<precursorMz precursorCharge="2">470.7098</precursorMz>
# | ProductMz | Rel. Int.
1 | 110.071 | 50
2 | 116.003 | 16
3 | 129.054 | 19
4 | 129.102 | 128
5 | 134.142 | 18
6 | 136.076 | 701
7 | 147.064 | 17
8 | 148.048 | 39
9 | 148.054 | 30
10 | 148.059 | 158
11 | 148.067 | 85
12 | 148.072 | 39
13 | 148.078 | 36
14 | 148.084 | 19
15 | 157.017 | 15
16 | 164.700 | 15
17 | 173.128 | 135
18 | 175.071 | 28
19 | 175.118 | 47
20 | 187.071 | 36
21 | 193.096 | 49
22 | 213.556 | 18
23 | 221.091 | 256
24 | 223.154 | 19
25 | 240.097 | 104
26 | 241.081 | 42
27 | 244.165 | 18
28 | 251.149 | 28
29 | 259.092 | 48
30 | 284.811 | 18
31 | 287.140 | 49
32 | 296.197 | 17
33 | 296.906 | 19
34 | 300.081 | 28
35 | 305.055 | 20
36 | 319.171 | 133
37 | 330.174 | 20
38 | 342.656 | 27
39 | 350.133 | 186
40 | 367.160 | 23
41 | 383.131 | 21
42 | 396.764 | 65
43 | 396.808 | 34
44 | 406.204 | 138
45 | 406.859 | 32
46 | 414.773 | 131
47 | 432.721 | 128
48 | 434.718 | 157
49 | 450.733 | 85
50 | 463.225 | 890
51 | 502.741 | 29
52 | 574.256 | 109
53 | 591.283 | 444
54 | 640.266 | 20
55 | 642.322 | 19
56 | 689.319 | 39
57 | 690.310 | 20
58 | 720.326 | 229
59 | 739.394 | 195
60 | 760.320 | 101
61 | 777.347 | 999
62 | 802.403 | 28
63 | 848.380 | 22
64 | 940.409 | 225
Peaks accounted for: y8 777.347 | y5 463.225 | immonium Y 136.076 | y6 591.283 | b2 221.091 | y7 720.326 | p 940.409 | b3 350.133 | y4 406.204 | y3 319.171 | y6-NH3 574.256 | y8-NH3 760.320 | a2 193.096 | y6-H2O 2+ 287.140 | y1 175.118 | internal GE 187.071
Best candidate: YGEQGSGSR 99%
Formula: C37H57N13O16
Share of listed intensity explained: 66%
Backbone bonds with an ion: 7 of 8
Organism: Mus musculus
Precursor neutral mass: 939.405 Da
Order taken from the database: G7-S8

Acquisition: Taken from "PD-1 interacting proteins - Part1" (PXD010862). Species sampled: Mus musculus. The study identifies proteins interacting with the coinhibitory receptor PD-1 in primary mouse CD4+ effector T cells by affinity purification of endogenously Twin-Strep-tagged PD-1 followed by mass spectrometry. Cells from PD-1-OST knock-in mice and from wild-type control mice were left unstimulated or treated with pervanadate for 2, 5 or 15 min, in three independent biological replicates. Sample conditions: material: CD4+ effector T cells; extract: Strep-Tactin affinity purification of PD-1 complexes. The peptides result from digestion with trypsin. Source instrument: Orbitrap Fusion Lumos. Fragment peaks have been charge-reduced to 1+ wherever their charge could be determined.